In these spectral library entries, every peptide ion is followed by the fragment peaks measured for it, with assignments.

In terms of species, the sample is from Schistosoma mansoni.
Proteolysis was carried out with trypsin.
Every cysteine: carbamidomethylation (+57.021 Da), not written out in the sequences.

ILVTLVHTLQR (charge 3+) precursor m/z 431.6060
98.9842 ... 280, 110.0714 ... 520 (imm(H)), 120.0807 ... 626, 130.0651 ... 144, 130.0863 ... 138
136.0756 ... 1000, 147.1127 ... 156, 173.1288 ... 131, 175.1187 ... 714 (y1), 185.1647 ... 236
187.1439 ... 220, 199.1800 ... 397 (a2), 201.1231 ... 174, 207.0978 ... 187, 215.1389 ... 138
217.1368 ... 244, 228.1342 ... 125, 235.1066 ... 219, 257.1966 ... 251, 296.1960 ... 197
317.1747 ... 174, 343.2229 ... 196, 344.1710 ... 204, 361.1974 ... 396, 371.2028 ... 226
460.2660 ... 629, 517.3098 ... 334 (y4), 529.3086 ... 149, 539.2924 ... 256, 557.3040 ... 341
573.3492 ... 329, 636.3563 ... 281 (y5-H2O), 654.3679 ... 866 (y5), 674.3590 ... 126, 692.3718 ... 569
720.3665 ... 332, 753.4344 ... 410 (y6), 805.4552 ... 121, 866.5211 ... 178 (y7), 967.5706 ... 233 (y8)
Reliability: almost certain

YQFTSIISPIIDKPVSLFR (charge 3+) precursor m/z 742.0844
169.1330 ... 70 (internal PV-CO), 173.1284 ... 111 (internal SI-CO), 175.1188 ... 221 (y1), 181.0968 ... 379, 183.1490 ... 151 (internal PI-CO)
197.1281 ... 72 (internal PV), 199.1801 ... 100, 201.1232 ... 210 (internal SI), 211.1438 ... 150 (internal PI), 226.1183 ... 70
229.1176 ... 67 (internal ID), 231.1127 ... 70 (internal FT-H2O), 249.1223 ... 101 (internal FT), 275.1019 ... 139 (b2-NH3), 284.1598 ... 123 (internal PVS)
292.1290 ... 377 (b2), 298.1756 ... 100 (internal ISP), 318.1445 ... 185, 431.2281 ... 73, 546.3019 ... 151
628.3367 ... 85, 661.3228 ... 70, 681.3160 ... 67, 718.4254 ... 569 (y6), 760.3943 ... 153
846.5181 ... 763 (y7), 894.5231 ... 99, 941.4723 ... 172, 956.5140 ... 553, 961.5458 ... 391 (y8)
965.5681 ... 86, 1036.5854 ... 67, 1057.5719 ... 136, 1070.5120 ... 83, 1074.6262 ... 326 (y9)
1150.6388 ... 147, 1204.6326 ... 118, 1284.7638 ... 1000 (y11), 1371.7987 ... 739 (y12), 1484.8827 ... 243 (y13)
Reliability: almost certain

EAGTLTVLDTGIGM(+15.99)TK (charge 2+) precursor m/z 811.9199
120.0809 ... 518, 129.1024 ... 561 (y1-H2O), 131.0814 ... 223, 136.0758 ... 481, 147.1126 ... 320 (y1)
173.0921 ... 181 (a2), 173.1281 ... 205, 175.1187 ... 417, 183.0759 ... 301 (b2-H2O), 197.1283 ... 190
201.0867 ... 190 (b2), 201.1233 ... 241, 212.1026 ... 291, 215.1388 ... 295, 248.1598 ... 247 (y2)
259.1650 ... 253, 317.1758 ... 244, 323.1346 ... 690, 341.1457 ... 738 (b4-H2O), 388.2187 ... 526 (y4-CH4SO)
395.1934 ... 203 (y3), 408.2243 ... 225, 452.2179 ... 658 (y4), 459.2183 ... 210, 537.2660 ... 431
555.2778 ... 225 (b6-H2O), 558.3268 ... 324 (y6-CH4SO), 622.3243 ... 283 (y6), 625.2952 ... 249, 659.3727 ... 573 (y7-CH4SO)
706.3538 ... 252 (y7-NH3), 723.3711 ... 605 (y7), 774.4004 ... 576 (y8-CH4SO), 838.3994 ... 486 (y8), 887.4785 ... 1000 (y9-CH4SO)
951.4795 ... 691 (y9), 986.5541 ... 311 (y10-CH4SO), 1050.5513 ... 345 (y10), 1087.6018 ... 629 (y11-CH4SO), 1151.5914 ... 396 (y11)
Reliability: almost certain

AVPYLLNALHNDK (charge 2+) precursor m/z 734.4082
102.0533 ... 184, 110.0715 ... 1000 (imm(H)), 120.0807 ... 961, 127.0866 ... 175, 129.1024 ... 750 (y1-H2O)
130.0865 ... 400 (y1-NH3), 136.0759 ... 952 (imm(Y)), 143.1178 ... 369 (a2), 147.1124 ... 520 (y1), 171.1124 ... 167 (b2)
173.1284 ... 170, 175.1188 ... 638, 182.1284 ... 263, 183.1126 ... 401, 185.1646 ... 197
200.1394 ... 516, 201.1230 ... 170, 210.1237 ... 168, 228.1340 ... 230, 233.1279 ... 754
245.0764 ... 178, 251.1494 ... 383, 261.1226 ... 594, 312.1517 ... 234, 317.1752 ... 330
374.2074 ... 280 (internal PYL), 411.2460 ... 160, 513.2408 ... 296 (y4), 697.3594 ... 215 (y6), 751.4016 ... 362
811.4041 ... 158 (y7), 822.4598 ... 218, 850.4696 ... 173, 907.4310 ... 395, 910.4556 ... 183
924.4907 ... 283 (y8), 963.5466 ... 290, 1037.5720 ... 257 (y9), 1172.6630 ... 197, 1468.8573 ... 625
Reliability: highly likely